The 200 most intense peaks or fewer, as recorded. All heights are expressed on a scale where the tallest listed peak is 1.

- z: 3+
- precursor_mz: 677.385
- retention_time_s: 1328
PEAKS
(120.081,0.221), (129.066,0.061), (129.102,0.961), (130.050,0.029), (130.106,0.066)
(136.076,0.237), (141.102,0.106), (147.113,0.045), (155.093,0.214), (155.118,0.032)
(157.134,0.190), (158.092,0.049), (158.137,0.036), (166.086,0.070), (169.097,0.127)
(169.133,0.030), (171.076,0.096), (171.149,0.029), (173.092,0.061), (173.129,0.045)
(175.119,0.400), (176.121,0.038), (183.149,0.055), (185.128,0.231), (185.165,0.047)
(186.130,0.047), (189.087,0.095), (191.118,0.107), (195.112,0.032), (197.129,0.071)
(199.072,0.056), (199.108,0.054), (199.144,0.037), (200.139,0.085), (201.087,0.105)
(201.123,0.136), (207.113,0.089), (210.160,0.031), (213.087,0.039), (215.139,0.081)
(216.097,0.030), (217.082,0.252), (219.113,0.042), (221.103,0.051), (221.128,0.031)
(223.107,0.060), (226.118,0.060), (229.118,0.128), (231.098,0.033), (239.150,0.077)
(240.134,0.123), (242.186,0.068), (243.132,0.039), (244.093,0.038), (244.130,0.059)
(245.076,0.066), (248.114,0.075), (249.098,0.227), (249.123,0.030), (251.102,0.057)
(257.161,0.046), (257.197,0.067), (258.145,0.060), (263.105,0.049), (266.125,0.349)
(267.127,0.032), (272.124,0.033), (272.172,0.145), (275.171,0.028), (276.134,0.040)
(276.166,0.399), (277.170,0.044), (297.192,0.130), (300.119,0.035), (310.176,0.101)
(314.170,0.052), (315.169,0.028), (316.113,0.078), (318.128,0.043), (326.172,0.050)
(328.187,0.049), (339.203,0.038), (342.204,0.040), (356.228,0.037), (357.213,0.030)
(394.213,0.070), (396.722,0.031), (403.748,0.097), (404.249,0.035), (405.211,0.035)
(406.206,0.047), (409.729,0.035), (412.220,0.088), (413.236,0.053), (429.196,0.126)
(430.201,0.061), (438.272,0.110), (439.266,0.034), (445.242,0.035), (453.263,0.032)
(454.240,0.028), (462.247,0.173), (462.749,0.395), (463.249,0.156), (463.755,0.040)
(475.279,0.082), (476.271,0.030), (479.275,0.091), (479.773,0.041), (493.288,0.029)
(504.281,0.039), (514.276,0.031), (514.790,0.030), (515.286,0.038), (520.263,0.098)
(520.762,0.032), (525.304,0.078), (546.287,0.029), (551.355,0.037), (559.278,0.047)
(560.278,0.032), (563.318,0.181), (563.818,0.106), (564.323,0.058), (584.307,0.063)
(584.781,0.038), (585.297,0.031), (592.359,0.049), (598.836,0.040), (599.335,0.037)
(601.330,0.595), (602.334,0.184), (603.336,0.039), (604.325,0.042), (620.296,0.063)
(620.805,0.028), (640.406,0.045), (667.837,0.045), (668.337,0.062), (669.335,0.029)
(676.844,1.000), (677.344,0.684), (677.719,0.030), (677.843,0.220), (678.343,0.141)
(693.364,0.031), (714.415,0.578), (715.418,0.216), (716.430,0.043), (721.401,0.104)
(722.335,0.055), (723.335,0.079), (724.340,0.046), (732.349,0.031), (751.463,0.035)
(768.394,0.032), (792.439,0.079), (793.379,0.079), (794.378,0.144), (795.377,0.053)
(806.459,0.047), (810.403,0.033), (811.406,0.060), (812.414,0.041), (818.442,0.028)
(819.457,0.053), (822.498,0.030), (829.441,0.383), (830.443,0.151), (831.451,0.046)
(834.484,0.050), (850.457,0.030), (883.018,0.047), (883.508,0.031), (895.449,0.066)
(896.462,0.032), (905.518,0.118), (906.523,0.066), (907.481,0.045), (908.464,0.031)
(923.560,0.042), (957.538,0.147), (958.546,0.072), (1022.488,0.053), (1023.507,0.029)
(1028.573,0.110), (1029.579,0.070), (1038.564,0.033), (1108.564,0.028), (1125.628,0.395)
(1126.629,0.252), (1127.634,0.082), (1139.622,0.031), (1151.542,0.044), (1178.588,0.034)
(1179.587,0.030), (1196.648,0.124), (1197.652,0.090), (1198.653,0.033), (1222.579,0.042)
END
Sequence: HQKVVEIAPAKDLPVETR
Reliability: 0.60
Competing matches: HQKVVELAPAKDLPVETR (0.35)
Precursor neutral mass: 2029.133 Da
Fragment annotation for the first candidate:
175.119  y1
276.166  y2
405.211  y3
504.281  y4
601.330  y5
714.415  y6
829.441  y7
957.538  y8
479.275  y8++
1028.573  y9
514.790  y9++
1125.628  y10
563.318  y10++
598.836  y11++
883.018  y16++
266.125  b2
493.288  b4
592.359  b5
721.401  b6
834.484  b7
905.518  b8
453.263  b8++
158.092  y1-NH3
244.130  y4-NH3++
584.307  y5-NH3
248.114  b2-H2O
249.098  b2-NH3
475.279  b4-H2O
240.134  APA internal
297.192  PAK internal
310.176  VVE-H2O internal
314.170  EIA internal
326.172  DLP internal
328.187  VVE internal
342.204  VEI internal
356.228  QKV internal
357.213  KDL internal
412.220  PAKD internal
413.236  VEIA internal
525.304  PAKDL internal
176.121  y1 isotope
267.127  b2 isotope
277.170  y2 isotope
479.773  y8++ isotope
563.818  y10++ isotope
564.323  y10++ 2nd isotope
599.335  y11++ isotope
602.334  y5 isotope
603.336  y5 2nd isotope
715.418  y6 isotope
830.443  y7 isotope
831.451  y7 2nd isotope
906.523  b8 isotope
958.546  y8 isotope
1029.579  y9 isotope
1126.629  y10 isotope
1127.634  y10 2nd isotope

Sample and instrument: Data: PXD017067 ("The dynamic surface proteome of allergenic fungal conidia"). Live conidia washed in ammonium bicarbonate, shaved with trypsin for 5 min, filtered and dried; secreted proteins purified by C4 SPE and digested. Nano-RSLC C18 reversed-phase, Q Exactive Plus/HF, positive mode, Top10 DDA with HCD. The sample: organism: Alternaria alternata; material: resting conidia. Enzyme used for proteolysis: trypsin.